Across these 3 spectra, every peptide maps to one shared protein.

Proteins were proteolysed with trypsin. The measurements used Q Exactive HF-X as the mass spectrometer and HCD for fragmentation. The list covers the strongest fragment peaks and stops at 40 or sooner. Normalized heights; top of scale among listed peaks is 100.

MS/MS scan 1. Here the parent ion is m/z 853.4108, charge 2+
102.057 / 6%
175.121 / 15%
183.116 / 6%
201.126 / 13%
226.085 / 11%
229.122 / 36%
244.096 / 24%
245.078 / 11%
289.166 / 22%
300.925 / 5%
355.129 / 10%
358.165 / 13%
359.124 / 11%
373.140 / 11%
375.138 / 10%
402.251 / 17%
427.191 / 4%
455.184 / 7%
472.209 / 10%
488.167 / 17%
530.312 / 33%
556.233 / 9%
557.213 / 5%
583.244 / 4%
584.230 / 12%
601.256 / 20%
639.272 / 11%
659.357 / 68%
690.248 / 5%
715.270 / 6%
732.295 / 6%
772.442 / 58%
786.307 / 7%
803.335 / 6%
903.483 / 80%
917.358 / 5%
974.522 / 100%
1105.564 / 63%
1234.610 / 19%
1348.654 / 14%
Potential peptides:
  LDENEMAMIEQLNR [near certain, 99%]
Fragment matches: 102.057 = Imm-E | 175.121 = y1 | 201.126 = a2 | 226.085 = int EN-H2O | 229.122 = b2 | 244.096 = int EN | 245.078 = int DE | 289.166 = y2 | 355.129 = int ENE-H2O | 358.165 = b3 | 359.124 = int DEN | 373.140 = int ENE | 375.138 = int NEM | 402.251 = y3 | 455.184 = b4-NH3 | 472.209 = b4 | 488.167 = int DENE | 530.312 = y4 | 583.244 = b5-H2O | 584.230 = b5-NH3 | 601.256 = b5 | 659.357 = y5 | 715.270 = b6-NH3 | 732.295 = b6 | 772.442 = y6 | 786.307 = b7-NH3 | 803.335 = b7 | 903.483 = y7 | 917.358 = b8-NH3 | 974.522 = y8 | 1105.564 = y9 | 1234.610 = y10 | 1348.654 = y11

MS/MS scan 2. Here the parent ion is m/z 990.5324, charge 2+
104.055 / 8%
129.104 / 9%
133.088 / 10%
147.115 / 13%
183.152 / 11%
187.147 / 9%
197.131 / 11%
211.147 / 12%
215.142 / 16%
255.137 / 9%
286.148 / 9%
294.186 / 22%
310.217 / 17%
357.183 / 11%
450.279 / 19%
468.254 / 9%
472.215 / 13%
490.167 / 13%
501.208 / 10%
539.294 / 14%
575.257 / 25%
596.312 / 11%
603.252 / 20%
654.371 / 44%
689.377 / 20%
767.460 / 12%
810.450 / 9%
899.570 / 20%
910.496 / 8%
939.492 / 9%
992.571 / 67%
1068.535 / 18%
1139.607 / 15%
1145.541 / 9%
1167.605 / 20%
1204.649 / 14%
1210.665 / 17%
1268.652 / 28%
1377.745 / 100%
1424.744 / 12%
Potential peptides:
  ITLNNGVEM[Oxidation]PQIGFGVFK [near certain, 99%]
Fragment matches: 104.055 = Imm-M | 129.104 = y1-H2O | 147.115 = y1 | 187.147 = a2 | 197.131 = b2-H2O | 215.142 = b2 | 294.186 = y2 | 310.217 = b3-H2O | 450.279 = y4 | 539.294 = b5-NH3 | 596.312 = b6-NH3 | 654.371 = y6 | 767.460 = y7 | 992.571 = y9 | 1139.607 = y10 | 1204.649 = y11-CH4SO | 1268.652 = y11 | 1424.744 = y13

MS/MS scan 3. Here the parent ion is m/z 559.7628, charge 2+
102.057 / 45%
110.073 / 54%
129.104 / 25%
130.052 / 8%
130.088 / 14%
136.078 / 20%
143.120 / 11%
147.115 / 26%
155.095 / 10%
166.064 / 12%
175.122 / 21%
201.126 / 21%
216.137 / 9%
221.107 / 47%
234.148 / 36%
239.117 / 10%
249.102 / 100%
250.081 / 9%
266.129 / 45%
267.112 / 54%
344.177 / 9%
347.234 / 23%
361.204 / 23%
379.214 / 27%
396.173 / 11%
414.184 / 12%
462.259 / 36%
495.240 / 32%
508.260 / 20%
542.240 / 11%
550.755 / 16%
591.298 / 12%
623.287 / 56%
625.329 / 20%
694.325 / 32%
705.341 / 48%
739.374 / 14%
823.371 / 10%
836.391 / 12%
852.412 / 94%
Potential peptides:
  EHFNETWR [near certain, 99%]
Fragment matches: 102.057 = a1 | 110.073 = Imm-H | 175.122 = y1 | 239.117 = a2 | 249.102 = b2-H2O | 267.112 = b2 | 344.177 = y2-NH3 | 361.204 = y2 | 396.173 = b3-H2O | 414.184 = b3 | 495.240 = y7++ | 550.755 = precursor-H2O++ | 591.298 = y4 | 705.341 = y5 | 852.412 = y6
Another precursor seems to contribute: HQLEDAENNYDLSK (3+, m/z 559.27): 147.115 = y1 | 234.148 = y2 | 266.129 = b2 | 347.234 = y3 | 379.214 = b3 | 462.259 = y4 | 508.260 = b4 | 623.287 = b5 | 625.329 = y5 | 694.325 = b6 | 739.374 = y6 | 823.371 = b7

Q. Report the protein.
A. Aldo/keto reductase (ytbE, A0A1D2LK16, Brochothrix thermosphacta).

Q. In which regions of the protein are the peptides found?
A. ITLNNGVEMPQIGFGVFK (9-26), EHFNETWR (113-120), LDENEMAMIEQLNR (248-261).

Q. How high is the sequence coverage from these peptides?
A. They account for 40 of the protein's 275 residues (15%).